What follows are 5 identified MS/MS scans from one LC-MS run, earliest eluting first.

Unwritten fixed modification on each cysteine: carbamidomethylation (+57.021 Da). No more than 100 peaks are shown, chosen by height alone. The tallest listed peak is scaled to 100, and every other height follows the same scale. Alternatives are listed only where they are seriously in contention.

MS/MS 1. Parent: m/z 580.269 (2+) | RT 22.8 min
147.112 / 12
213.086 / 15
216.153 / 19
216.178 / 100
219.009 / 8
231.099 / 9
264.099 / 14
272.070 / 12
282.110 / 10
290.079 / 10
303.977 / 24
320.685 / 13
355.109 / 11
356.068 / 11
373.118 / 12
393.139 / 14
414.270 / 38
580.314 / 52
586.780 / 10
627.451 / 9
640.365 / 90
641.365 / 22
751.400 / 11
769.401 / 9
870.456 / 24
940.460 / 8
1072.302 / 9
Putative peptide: ECTEPEPAVK
Assignment confidence: secure
Could also be: none
Mods: only the fixed ones | Chemical formula: C48H78N12O19S | Calculated mass: 1158.5227 Da | Bonds covered: 5 of 9 | Neutral mass: 1158.523 Da
Peaks accounted for:
147.11 → y1
272.07 → b2-H2O
290.08 → b2
320.69 → y6²⁺
373.12 → b3-H2O
414.27 → y4
640.37 → y6
641.37 → y6+i
751.40 → y7-H2O
769.40 → y7
870.46 → y8

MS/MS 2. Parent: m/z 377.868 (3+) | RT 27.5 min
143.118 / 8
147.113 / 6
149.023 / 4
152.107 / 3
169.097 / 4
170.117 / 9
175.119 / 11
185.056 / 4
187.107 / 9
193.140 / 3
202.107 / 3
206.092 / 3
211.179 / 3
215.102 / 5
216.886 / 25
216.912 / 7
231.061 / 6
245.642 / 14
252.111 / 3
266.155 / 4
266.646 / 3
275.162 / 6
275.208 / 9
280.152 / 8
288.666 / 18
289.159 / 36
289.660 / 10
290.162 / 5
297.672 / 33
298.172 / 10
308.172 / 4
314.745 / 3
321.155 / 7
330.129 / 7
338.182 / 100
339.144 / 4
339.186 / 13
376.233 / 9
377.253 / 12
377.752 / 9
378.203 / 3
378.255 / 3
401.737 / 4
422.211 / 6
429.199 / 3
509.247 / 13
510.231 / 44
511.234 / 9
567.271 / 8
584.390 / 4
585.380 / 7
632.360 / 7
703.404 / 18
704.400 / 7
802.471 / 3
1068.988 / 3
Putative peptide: VDDVAELDKK
Assignment confidence: probable
Could also be: none
Mods: none | Chemical formula: C48H82N12O19 | Calculated mass: 1130.5819 Da | Bonds covered: 6 of 9 | Neutral mass: 1130.582 Da
Peaks accounted for:
147.11 → y1
187.11 → a2
215.10 → b2
275.21 → y2
308.17 → y5-NH3²⁺
330.13 → b3
401.74 → y7²⁺
429.20 → b4
632.36 → y5
703.40 → y6
802.47 → y7

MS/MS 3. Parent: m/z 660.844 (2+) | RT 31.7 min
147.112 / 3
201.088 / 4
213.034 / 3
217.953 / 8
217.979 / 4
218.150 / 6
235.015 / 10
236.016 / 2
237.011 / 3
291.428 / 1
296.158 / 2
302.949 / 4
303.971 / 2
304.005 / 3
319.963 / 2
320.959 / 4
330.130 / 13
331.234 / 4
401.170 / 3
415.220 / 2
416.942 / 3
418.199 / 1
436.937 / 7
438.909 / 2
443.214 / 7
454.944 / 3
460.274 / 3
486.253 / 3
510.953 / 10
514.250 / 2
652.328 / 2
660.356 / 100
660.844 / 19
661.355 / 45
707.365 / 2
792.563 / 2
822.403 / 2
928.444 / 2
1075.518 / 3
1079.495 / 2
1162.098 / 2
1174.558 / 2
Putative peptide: KLQEDGEQFVK
Assignment confidence: probable
Could also be: none
Mods: none | Chemical formula: C58H93N15O20 | Calculated mass: 1319.6721 Da | Bonds covered: 6 of 10 | Neutral mass: 1319.673 Da
Peaks accounted for:
147.11 → y1
652.33 → precursor-NH3²⁺
660.84 → precursor²⁺
707.37 → y6
822.40 → y7
928.44 → b8
1075.52 → b9
1079.50 → y9
1174.56 → b10

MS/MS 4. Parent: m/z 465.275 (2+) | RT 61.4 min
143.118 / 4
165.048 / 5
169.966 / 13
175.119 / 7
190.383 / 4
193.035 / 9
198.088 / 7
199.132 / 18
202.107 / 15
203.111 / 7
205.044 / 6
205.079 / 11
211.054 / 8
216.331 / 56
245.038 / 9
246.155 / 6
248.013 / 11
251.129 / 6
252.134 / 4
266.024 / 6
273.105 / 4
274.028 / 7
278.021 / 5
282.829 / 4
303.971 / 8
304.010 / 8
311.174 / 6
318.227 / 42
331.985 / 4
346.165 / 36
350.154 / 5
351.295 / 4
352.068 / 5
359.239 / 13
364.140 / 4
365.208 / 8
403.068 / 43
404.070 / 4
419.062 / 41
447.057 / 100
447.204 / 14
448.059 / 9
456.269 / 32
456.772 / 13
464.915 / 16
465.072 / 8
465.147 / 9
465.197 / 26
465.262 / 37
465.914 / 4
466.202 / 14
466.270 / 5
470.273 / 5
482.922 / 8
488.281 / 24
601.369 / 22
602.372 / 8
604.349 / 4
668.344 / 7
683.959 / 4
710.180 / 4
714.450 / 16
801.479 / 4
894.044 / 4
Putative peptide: QSILELAR
Assignment confidence: secure
Could also be: none
Mods: none | Chemical formula: C40H72N12O13 | Calculated mass: 928.5342 Da | Bonds covered: 7 of 7 | Neutral mass: 928.535 Da
Peaks accounted for:
175.12 → y1
198.09 → b2-H2O
246.16 → y2
311.17 → b3-H2O
359.24 → y3
456.27 → precursor-H2O²⁺
456.77 → precursor-H2O²⁺+i
470.27 → y4-H2O
488.28 → y4
601.37 → y5
602.37 → y5+i
714.45 → y6
801.48 → y7

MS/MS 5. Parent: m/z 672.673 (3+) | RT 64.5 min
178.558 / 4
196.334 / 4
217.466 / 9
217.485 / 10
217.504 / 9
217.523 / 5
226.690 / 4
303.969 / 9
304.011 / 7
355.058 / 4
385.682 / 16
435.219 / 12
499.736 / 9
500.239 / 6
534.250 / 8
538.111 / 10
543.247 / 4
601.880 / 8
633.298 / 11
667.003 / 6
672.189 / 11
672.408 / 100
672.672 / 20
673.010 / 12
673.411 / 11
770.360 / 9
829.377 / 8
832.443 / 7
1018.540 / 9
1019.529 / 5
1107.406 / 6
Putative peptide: RDFVDHVESVDSVDGVLK
Assignment confidence: probable
Could also be: none
Mods: none | Chemical formula: C87H138N24O31 | Calculated mass: 2014.9960 Da | Bonds covered: 7 of 17 | Neutral mass: 2014.997 Da
Peaks accounted for:
385.68 → b6²⁺
435.22 → b7²⁺
499.74 → b8²⁺
500.24 → b8²⁺+i
534.25 → b9-H2O²⁺
543.25 → b9²⁺
633.30 → b5
667.00 → precursor-NH3³⁺
672.67 → precursor³⁺
673.01 → precursor³⁺+i
770.36 → b6
829.38 → b15²⁺
832.44 → y8
1018.54 → y10

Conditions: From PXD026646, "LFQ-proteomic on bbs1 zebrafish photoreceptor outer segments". Organism of origin: Danio rerio. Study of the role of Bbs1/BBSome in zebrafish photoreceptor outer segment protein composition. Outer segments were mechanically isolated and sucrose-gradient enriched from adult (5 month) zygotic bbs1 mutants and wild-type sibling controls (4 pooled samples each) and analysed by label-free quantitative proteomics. Protease used: trypsin. The instrument was Q Exactive HF, and the fragmentation method was HCD.